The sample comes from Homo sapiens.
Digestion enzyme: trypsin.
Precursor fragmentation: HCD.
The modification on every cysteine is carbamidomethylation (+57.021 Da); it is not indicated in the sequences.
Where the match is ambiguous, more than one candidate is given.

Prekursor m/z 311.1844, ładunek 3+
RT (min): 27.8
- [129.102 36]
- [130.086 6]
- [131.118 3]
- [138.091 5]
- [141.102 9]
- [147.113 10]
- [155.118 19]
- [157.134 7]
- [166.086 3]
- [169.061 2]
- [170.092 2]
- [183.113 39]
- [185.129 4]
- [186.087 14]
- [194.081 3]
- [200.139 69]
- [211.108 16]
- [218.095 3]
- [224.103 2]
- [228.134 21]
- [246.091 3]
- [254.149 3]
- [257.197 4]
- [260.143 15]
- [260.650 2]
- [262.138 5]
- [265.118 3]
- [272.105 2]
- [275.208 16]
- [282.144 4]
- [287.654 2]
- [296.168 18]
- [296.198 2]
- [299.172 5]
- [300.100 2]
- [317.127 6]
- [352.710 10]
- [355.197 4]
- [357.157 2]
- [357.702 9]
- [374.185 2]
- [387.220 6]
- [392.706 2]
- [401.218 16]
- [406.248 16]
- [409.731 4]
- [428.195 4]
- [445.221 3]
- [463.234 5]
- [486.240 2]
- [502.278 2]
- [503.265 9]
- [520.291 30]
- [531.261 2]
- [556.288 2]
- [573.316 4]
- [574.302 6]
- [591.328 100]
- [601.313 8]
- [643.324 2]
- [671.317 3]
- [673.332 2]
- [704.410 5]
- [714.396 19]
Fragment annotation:
591.328 → y(5)
200.139 → a(2)
129.102 → y(1)-H2O
520.291 → y(4)
228.134 → b(2)
296.168 → y(5)^2+
401.218 → y(7)-NH3^2+
406.248 → y(3)
211.108 → b(2)-NH3
275.208 → y(2)
260.143 → int(MK)
186.087 → int(AN)
352.710 → y(6)^2+
147.113 → y(1)
503.265 → y(4)-NH3
157.134 → int(IA-CO)
574.302 → y(5)-NH3
317.127 → int(ANM)
130.086 → y(1)-NH3
704.410 → y(6)
299.172 → int(NIA)
185.129 → int(IA)
257.197 → y(2)-H2O
409.731 → y(7)^2+
246.091 → int(NM)
218.095 → int(NM-CO)
445.221 → int(ANMK)
374.185 → int(NMK)
260.650 → y(4)^2+
287.654 → y(5)-NH3^2+
502.278 → y(4)-H2O
What it could be:
* LNIANMKK 0.99
PTMs: none
Elemental formula: C40H74N12O11S
Theoretical neutral mass: 930.5321 Da
Bond coverage: 7 of 7
Taxon: Homo sapiens
Order taken from the database: none